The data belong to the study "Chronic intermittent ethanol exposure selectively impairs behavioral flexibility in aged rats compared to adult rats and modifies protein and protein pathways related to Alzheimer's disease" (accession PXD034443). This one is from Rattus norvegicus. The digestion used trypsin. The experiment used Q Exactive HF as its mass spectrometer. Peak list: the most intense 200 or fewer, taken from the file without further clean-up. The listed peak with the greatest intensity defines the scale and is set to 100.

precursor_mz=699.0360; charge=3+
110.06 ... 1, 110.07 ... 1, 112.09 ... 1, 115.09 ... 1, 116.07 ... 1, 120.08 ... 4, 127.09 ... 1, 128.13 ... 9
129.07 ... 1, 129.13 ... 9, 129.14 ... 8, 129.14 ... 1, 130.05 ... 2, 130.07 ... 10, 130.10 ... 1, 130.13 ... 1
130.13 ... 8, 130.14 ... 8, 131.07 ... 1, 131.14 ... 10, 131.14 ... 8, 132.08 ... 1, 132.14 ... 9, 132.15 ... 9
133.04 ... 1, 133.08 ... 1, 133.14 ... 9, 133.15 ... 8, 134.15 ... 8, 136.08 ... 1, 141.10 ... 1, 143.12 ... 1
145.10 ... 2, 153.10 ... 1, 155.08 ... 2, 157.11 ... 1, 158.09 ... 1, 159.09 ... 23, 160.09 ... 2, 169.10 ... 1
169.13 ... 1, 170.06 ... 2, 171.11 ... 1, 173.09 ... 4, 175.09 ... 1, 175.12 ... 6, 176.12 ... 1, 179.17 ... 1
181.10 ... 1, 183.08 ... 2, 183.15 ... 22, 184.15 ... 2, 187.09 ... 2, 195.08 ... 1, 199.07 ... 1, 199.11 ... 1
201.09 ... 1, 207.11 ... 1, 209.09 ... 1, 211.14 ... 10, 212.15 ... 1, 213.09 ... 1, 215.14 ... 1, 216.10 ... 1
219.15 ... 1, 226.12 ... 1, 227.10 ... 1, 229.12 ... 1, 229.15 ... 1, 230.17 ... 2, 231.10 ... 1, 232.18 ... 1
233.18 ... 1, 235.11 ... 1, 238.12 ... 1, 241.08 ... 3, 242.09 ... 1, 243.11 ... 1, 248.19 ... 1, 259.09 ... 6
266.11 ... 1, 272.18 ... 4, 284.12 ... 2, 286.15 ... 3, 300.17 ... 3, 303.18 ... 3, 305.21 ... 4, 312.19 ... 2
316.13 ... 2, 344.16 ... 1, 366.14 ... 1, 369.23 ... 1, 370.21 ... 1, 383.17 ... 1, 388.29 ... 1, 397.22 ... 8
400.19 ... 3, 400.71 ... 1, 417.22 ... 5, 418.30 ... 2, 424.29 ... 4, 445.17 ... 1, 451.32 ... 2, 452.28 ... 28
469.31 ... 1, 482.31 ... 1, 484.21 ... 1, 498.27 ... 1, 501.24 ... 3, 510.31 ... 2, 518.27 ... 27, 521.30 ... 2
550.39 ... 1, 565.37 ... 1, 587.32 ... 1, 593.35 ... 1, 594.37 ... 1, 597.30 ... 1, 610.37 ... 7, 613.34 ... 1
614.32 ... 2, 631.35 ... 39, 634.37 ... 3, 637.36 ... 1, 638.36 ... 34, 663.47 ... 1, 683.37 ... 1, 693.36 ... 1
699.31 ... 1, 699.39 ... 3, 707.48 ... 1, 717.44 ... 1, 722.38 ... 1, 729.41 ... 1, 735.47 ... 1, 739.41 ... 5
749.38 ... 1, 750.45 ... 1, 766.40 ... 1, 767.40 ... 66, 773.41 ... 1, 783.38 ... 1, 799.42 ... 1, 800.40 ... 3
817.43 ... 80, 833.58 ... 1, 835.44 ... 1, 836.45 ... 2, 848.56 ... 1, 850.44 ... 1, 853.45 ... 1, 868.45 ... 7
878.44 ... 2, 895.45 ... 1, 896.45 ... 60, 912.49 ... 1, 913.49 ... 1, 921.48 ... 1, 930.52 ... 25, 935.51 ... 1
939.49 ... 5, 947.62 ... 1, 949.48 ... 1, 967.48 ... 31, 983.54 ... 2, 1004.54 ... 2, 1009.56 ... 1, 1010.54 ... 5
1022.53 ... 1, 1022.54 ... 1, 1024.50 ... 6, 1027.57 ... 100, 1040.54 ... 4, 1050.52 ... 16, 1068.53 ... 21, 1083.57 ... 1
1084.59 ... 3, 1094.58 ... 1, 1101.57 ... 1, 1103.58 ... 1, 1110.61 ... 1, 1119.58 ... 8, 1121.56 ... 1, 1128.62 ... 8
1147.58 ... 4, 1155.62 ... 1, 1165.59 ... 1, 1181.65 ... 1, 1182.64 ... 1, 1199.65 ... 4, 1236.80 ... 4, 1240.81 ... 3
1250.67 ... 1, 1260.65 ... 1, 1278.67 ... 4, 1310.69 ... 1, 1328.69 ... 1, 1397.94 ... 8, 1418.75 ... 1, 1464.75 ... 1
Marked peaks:
* 175.12 = y1
* 303.18 = y2
* 417.22 = y3
* 518.27 = y4
* 631.35 = y5
* 817.43 = y6
* 930.52 = y7
* 1027.57 = y8
* 1128.62 = y9
* 1199.65 = y10
* 1328.69 = y11
* 452.28 = b1
* 638.36 = b2
* 767.40 = b3
* 896.45 = b4
* 967.48 = b5
* 1068.53 = b6
* 1165.59 = b7
* 1278.67 = b8
* 1464.75 = b9
* 157.11 = y1-H2O
* 158.09 = y1-NH3
* 286.15 = y2-NH3
* 400.19 = y3-NH3
* 501.24 = y4-NH3
* 613.34 = y5-H2O
* 614.32 = y5-NH3
* 799.42 = y6-H2O
* 800.40 = y6-NH3
* 400.71 = y6-NH3^2+
* 913.49 = y7-NH3
* 1009.56 = y8-H2O
* 1010.54 = y8-NH3
* 1110.61 = y9-H2O
* 1181.65 = y10-H2O
* 1310.69 = y11-H2O
* 878.44 = b4-H2O
* 949.48 = b5-H2O
* 1050.52 = b6-H2O
* 1147.58 = b7-H2O
* 1260.65 = b8-H2O
* 424.29 = a1
* 610.37 = a2
* 739.41 = a3
* 868.45 = a4
* 939.49 = a5
* 1040.54 = a6
* 1250.67 = a8
* 693.36 = precursor-NH3^3+
* 145.10 = int(AT-CO)
* 155.08 = int(AT-H2O)
* 171.11 = int(TP-CO)
* 173.09 = int(AT)
* 181.10 = int(TP-H2O)
* 183.08 = int(EA-H2O)
* 183.15 = int(PL-CO)
* 199.11 = int(TP)
* 201.09 = int(EA)
* 211.14 = int(PL)
* 215.14 = int(IT)
* 216.10 = int(TN)
* 231.10 = int(EE-CO)
* 241.08 = int(EE-H2O)
* 243.11 = int(NQ)
* 259.09 = int(EE)
* 272.18 = int(LW-CO)
* 300.17 = int(LW)
* 312.19 = int(TPL)
* 316.13 = int(WE)
* 344.16 = int(TNQ)
* 397.22 = int(PLW)
* 445.17 = int(WEE)
* 498.27 = int(TPLW)
* 510.31 = int(PLWI)
* 112.09 = immonium R-NH3
* 120.08 = immonium F
* 159.09 = immonium W
* 305.21 = cleaved tag
* 128.13 = reporter ion
* 129.13 = reporter ion
* 129.14 = reporter ion
* 129.14 = reporter ion
* 130.13 = reporter ion
* 130.13 = reporter ion
* 130.14 = reporter ion
* 131.14 = reporter ion
* 131.14 = reporter ion
* 132.14 = reporter ion
* 132.15 = reporter ion
* 133.14 = reporter ion
* 133.15 = reporter ion
* 134.15 = reporter ion
* 160.09 = immonium W iso1
* 176.12 = y1 iso1
* 184.15 = int(PL-CO) iso1
* 212.15 = int(PL) iso1
* 242.09 = int(EE-H2O) iso1
* 1182.64 = y10-H2O iso1
Ranked matches:
  [TMTpro]-FWEEATPLWITNQR - 0.99
Formula: C92[13C]7H144N22[15N]2O26
Monoisotopic mass: 2094.0859 Da
Precursor error: +0.1 ppm
Source protein: Ectonucleotide pyrophosphatase/phosphodiesterase family member 5 (Enpp5, P84039)
Precursor neutral mass: 2094.086 Da